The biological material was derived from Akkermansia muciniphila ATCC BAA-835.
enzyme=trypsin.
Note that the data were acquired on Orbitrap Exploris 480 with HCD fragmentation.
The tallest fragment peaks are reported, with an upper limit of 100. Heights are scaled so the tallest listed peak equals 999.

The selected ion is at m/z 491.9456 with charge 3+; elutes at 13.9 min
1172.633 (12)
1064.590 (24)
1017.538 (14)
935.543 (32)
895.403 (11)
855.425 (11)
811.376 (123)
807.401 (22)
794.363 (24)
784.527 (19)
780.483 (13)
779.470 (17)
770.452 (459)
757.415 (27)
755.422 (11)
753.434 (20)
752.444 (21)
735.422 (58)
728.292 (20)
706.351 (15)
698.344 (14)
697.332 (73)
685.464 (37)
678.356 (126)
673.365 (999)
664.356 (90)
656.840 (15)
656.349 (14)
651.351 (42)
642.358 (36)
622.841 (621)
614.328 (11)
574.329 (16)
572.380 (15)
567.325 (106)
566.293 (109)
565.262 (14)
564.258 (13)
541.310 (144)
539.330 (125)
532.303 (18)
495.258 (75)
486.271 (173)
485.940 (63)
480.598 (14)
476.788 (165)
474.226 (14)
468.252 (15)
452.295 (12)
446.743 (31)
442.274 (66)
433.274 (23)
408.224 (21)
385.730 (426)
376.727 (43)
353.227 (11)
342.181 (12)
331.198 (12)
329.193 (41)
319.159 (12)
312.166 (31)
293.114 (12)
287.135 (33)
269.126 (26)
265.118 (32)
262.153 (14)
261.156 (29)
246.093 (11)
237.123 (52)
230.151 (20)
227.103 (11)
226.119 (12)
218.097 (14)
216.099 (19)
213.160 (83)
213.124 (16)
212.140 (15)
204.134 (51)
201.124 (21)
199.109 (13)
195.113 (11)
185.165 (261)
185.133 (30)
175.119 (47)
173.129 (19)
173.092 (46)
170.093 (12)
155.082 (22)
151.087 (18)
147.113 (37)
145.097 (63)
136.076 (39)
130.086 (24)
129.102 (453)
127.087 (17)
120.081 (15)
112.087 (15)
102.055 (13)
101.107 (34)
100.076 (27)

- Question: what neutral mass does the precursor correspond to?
  Neutral mass = 3 × (m/z − 1.00728) = 1472.815 Da.

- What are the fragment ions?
  175.119,y1 +R
329.193,y3 +PG
442.274,y4 +L
539.330,y5 +P
376.727,y7 2+ +GR
433.274,y8 2+ +I
476.788,y9 2+ +S
541.310,y10 2+ +E
622.841,y11 2+ +Y
673.365,y12 2+ +T
230.151,b2 +KT
468.252,b8 2+
312.166,y3-NH3
735.422,y7-NH3
935.543,y9-NH3
1064.590,y10-NH3
532.303,y10-H2O 2+
614.328,y11-NH3 2+
664.356,y12-H2O 2+
212.140,b2-H2O
213.124,b2-NH3
101.107,a1
485.940,precursor-H2O 3+
486.271,precursor-NH3 3+
127.087,int(PG-CO)
155.082,int(PG)
173.129,int(SI-CO)
201.124,int(SI)
237.123,int(TY-CO)
265.118,int(TY)
293.114,int(YE)
102.055,imm E
112.087,imm R-NH3
136.076,imm Y

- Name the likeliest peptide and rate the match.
  KTYESIGRPLPGR, probability 0.99
Apparently also in the isolation window: ATNMASFNK (2+, m/z 492.24): y1 147.113, b2 173.092, y2 261.156, b3 287.135, y3 408.224, y4 495.258, y5 566.293, y6 697.332, y7 811.376